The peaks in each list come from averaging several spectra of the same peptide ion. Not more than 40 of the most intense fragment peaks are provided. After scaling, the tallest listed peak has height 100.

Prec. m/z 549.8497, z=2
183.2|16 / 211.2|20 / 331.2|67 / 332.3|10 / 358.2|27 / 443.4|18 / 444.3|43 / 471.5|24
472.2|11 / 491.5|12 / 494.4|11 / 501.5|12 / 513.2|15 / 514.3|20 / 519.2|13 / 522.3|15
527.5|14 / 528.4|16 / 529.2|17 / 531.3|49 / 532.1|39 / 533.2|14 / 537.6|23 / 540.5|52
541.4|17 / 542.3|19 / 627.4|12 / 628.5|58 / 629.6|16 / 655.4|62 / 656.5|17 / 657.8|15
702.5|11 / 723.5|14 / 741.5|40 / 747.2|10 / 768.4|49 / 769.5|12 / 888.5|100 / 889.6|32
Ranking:
#1 PLFLALIPSK (confident)
PTMs: none
Elemental formula: C55H91N11O12
Calculated mass: 1097.6849 Da
Cleavages seen: 7 of 9
Taxon: Schizosaccharomyces pombe
Order not fixed by the main ion series: P8-K10
Fragment ions: 183.2 (a2) | 211.2 (b2) | 331.2 (y3) | 358.2 (b3) | 443.4 (a4) | 444.3 (y4) | 501.5 (y9^2) | 514.3 (a5) | 540.5 (precursor-H2O^2) | 542.3 (b5) | 627.4 (a6) | 628.5 (y6) | 629.6 (y6+i) | 655.4 (b6) | 656.5 (b6+i) | 723.5 (y7-H2O) | 741.5 (y7) | 768.4 (b7) | 769.5 (b7+i) | 888.5 (y8) | 889.6 (y8+i)

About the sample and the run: The sample was taken from Schizosaccharomyces pombe. Ion dissociation was performed by CID. Fragments were measured at unit resolution, so match them within 0.5 m/z.